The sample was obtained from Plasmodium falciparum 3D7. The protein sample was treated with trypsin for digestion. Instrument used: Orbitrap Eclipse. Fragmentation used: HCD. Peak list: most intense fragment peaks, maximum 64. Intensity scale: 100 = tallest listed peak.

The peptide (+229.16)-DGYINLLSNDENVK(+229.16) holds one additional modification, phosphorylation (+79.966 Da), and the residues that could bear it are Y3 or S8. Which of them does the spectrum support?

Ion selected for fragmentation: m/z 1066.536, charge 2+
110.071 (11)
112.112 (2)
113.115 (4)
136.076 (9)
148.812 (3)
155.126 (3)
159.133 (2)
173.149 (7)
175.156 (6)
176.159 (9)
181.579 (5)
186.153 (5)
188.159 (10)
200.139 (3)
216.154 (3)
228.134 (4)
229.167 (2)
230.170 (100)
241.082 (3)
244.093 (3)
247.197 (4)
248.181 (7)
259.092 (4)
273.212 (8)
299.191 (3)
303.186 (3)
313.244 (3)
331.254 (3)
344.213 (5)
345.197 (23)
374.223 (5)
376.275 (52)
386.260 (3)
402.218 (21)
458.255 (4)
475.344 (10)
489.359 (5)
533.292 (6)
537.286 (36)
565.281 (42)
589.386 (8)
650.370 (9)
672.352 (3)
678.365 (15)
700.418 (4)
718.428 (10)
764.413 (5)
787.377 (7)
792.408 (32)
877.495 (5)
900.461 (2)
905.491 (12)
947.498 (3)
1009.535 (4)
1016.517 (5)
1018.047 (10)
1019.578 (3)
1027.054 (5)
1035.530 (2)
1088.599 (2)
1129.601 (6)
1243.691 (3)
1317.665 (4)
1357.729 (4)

The modification lies on S8, hence (+229.16)-DGYINLLS(+79.97)NDENVK(+229.16). Placement on S8 fits b3 at 565.281, b4 at 678.365 and b5 at 792.408; placement on Y3 does not.

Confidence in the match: 0.99
Ions assigned:
230.170 → cleaved tag
376.275 → y1
565.281 → b3
537.286 → a3
792.408 → b5
345.197 → b1
402.218 → b2
678.365 → b4
905.491 → b6
718.428 → y4
475.344 → y2
650.370 → a4
136.076 → immonium Y
589.386 → y3
1129.601 → y8-98
877.495 → a6
374.223 → a2
764.413 → a5
1016.517 → y7-98
700.418 → y4-18
228.134 → int(IN)
200.139 → int(IN-28)
947.498 → y6
244.093 → int(EN)